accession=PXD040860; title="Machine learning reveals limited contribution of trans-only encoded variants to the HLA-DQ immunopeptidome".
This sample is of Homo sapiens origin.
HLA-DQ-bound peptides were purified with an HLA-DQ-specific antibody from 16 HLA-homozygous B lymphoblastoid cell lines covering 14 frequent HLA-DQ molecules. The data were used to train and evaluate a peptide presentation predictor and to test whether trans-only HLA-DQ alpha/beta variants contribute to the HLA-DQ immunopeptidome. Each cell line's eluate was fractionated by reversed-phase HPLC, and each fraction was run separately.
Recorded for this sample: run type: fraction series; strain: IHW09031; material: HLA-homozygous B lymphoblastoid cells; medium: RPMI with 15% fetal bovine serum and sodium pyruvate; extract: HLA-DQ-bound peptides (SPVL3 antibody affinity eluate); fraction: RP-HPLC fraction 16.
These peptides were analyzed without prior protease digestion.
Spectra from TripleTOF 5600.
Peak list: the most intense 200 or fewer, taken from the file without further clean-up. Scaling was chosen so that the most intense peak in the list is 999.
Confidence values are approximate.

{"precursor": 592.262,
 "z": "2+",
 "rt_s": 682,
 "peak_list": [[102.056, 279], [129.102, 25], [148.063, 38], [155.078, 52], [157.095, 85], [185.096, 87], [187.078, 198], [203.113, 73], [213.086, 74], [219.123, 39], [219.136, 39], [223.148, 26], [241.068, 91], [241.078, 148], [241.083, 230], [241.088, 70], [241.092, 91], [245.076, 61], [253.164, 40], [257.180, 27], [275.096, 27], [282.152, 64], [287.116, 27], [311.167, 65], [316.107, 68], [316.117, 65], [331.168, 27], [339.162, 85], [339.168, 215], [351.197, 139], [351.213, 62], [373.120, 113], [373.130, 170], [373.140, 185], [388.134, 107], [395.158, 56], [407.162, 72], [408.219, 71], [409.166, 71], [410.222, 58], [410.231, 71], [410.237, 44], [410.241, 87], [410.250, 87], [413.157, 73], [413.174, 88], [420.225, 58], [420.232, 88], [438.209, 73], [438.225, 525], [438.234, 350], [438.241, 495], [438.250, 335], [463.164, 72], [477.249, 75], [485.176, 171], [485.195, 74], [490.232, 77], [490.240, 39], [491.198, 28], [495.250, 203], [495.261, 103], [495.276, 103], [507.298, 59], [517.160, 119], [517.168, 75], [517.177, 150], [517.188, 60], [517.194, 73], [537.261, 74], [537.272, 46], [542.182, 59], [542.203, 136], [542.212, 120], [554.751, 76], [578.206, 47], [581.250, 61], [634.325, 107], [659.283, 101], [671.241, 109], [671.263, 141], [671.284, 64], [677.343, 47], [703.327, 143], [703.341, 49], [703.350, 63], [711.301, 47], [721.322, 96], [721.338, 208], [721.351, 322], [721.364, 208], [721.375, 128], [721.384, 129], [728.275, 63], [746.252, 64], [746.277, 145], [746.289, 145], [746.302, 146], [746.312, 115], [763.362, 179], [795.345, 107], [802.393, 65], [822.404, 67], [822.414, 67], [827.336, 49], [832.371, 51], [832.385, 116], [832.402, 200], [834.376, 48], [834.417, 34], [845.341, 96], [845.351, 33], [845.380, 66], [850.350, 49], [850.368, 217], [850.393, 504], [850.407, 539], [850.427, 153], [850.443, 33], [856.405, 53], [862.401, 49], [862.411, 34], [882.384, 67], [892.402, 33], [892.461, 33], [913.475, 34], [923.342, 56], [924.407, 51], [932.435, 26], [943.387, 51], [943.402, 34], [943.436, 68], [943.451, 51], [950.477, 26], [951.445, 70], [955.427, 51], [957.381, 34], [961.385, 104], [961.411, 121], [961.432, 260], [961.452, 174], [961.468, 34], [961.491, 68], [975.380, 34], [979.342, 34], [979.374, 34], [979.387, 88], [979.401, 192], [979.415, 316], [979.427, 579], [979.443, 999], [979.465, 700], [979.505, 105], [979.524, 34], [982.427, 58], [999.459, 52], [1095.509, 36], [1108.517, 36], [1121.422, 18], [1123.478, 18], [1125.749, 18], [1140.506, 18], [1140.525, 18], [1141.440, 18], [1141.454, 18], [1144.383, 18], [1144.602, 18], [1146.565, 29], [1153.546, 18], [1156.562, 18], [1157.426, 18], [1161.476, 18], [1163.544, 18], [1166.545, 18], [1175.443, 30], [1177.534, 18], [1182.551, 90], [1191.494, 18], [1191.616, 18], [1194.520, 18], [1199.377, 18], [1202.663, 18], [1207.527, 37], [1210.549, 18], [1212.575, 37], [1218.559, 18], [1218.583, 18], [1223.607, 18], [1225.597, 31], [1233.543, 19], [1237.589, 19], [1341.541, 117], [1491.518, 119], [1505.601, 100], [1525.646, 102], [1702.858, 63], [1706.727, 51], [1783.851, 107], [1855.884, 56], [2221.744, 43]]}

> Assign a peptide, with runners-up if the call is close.
SPPGVGPEEEEG (confident)

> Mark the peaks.
463.164 y4, 746.289 y7, 845.341 y8, 185.096 b2, 282.152 b3, 339.168 b4, 438.234 b5, 495.261 b6, 721.351 b8, 850.393 b9, 979.443 b10, 187.078 y2-18, 316.117 y3-18, 671.241 y6-18, 728.275 y7-18, 827.336 y8-18, 420.232 b5-18, 477.249 b6-18, 703.327 b8-18, 832.385 b9-18, 961.432 b10-18, 157.095 a2, 311.167 a4, 410.241 a5, 822.404 a9, 951.445 a10, 388.134 internal EEE, 408.219 internal PPGVG, 413.174 internal GPEE, 485.195 internal PEEE, 517.177 internal EEEE, 537.272 internal PGVGPE, 102.056 imm. E